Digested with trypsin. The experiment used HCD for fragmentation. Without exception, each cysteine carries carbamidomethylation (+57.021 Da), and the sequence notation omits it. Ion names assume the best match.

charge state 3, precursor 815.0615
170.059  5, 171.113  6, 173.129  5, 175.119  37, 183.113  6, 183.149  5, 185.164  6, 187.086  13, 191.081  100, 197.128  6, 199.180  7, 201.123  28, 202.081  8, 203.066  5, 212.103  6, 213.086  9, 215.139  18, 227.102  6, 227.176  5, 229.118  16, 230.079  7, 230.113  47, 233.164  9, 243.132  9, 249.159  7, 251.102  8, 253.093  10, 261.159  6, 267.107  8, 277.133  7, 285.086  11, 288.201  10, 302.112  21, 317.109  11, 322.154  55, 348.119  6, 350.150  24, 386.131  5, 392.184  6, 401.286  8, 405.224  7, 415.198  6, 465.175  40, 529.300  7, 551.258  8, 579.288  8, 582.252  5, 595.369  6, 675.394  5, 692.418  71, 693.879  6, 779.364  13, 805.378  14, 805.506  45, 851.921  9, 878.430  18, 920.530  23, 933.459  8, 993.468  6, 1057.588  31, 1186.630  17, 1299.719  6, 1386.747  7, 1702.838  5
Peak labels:
- int(SL-CO), 173.129
- y1, 175.119
- int(SL-H2O), 183.113
- int(LL-CO), 199.180
- int(SL), 201.123
- int(SN), 202.081
- int(DS), 203.066
- int(LE-CO), 215.139
- int(LL), 227.176
- int(DL), 229.118
- int(ND), 230.079
- int(LE), 243.132
- int(YS), 251.102
- int(HD), 253.093
- int(EH), 267.107
- y2, 288.201
- int(WD), 302.112
- int(SND), 317.109
- a2, 322.154
- b2, 350.150
- int(DLY), 392.184
- y3, 401.286
- int(LPGH), 405.224
- int(WDL), 415.198
- b3, 465.175
- y9++, 529.300
- y5, 595.369
- y6-NH3, 675.394
- y6, 692.418
- y12++, 693.879
- y7, 805.506
- y15++, 851.921
- y8, 920.530
- y16++, 933.459
- y9, 1057.588
- y10, 1186.630
- y11, 1299.719
- y12, 1386.747
- y15, 1702.838
Best candidate: YWDLYSNDSLEHDLPGHLLR (prob. 98%)
Modified residues: none | Formula: C111H159N29O34 | Calculated monoisotopic mass: 2442.1604 Da | Share of listed intensity explained: 65% | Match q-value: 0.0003 | Precursor neutral mass: 2442.163 Da